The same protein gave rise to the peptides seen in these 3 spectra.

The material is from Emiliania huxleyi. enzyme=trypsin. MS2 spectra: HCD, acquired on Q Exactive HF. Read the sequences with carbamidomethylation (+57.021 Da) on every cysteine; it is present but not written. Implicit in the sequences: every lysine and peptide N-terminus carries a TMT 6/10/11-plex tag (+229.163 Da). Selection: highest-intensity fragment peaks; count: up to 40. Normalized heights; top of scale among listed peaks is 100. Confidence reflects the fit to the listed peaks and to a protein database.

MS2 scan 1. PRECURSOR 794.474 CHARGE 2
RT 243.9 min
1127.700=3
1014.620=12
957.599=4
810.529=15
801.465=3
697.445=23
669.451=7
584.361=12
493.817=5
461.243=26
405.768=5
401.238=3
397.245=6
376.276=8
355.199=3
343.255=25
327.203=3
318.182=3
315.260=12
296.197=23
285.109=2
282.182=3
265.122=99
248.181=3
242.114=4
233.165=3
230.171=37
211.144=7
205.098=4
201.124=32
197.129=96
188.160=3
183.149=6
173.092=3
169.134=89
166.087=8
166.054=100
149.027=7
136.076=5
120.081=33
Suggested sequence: LPSGLIFGLPVVM[+15.9949]
Reliability: high, 99%
Alternatives: none in contention
Peak annotations:
ion	m/z
Imm-F	120.081
y1	166.054
int(PV-CO)	169.134
int(LP-CO)	183.149
int(PV)	197.129
y2-CH4SO	201.124
int(FG)	205.098
int(LP)	211.144
whole tag	230.171
int(PSG)	242.114
y2	265.122
int(PVV)	296.197
a1	315.260
int(IFG)	318.182
b1	343.255
int(PSGL)	355.199
y4-CH4SO	397.245
y4	461.243
b4	584.361
a5	669.451
b5	697.445
b6	810.529
b7	957.599
b8	1014.620
b9	1127.700

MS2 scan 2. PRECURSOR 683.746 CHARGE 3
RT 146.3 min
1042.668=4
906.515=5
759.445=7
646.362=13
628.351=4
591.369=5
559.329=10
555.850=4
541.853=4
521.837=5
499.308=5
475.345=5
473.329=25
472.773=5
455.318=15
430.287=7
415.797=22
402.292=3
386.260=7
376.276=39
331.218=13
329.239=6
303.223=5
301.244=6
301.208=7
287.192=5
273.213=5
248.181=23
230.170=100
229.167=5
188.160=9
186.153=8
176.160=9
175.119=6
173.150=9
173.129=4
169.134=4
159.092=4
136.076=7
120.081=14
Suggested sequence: TVESLFTPDKPK
Reliability: high, 99%
Alternatives: none in contention
Peak annotations:
ion	m/z
Imm-F	120.081
whole tag	230.170
a1	303.223
b1	331.218
y1	376.276
a2	402.292
y3²⁺	415.797
b2	430.287
y2-H2O	455.318
y2	473.329
y5²⁺	521.837
b3	559.329
b4-H2O	628.351
b4	646.362
b5	759.445
b6	906.515
y5	1042.668

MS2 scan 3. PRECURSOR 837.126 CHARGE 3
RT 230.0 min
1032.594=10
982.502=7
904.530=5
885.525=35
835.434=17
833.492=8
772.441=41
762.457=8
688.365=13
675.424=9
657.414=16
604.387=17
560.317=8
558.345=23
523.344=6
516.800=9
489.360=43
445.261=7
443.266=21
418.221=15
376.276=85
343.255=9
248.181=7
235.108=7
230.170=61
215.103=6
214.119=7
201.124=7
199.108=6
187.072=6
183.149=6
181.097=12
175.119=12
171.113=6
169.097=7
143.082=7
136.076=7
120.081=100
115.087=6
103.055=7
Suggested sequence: GGTLVDLFSSDAAAAAASADIK
Reliability: high, 99%
Alternatives: none in contention
Peak annotations:
ion	m/z
int(AA-CO)	115.087
Imm-F	120.081
int(AA)	143.082
int(DA)	187.072
int(AAA)	214.119
int(VD)	215.103
whole tag	230.170
int(FS)	235.108
y1	376.276
b3	445.261
y2	489.360
b4	558.345
y3	604.387
b5	657.414
y4	675.424
y5	762.457
b6	772.441
y6	833.492
b7	885.525
y7	904.530
b8	1032.594

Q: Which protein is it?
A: sulfate adenylyltransferase (EMIHUDRAFT_415495, R1DAZ7).

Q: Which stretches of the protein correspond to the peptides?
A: GGTLVDLFSSDAAAAAASADIK (37-58), LPSGLIFGLPVVM (98-110), TVESLFTPDKPK (136-147).

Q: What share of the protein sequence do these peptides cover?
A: They cover 11% of the protein, 47 of its 412 residues.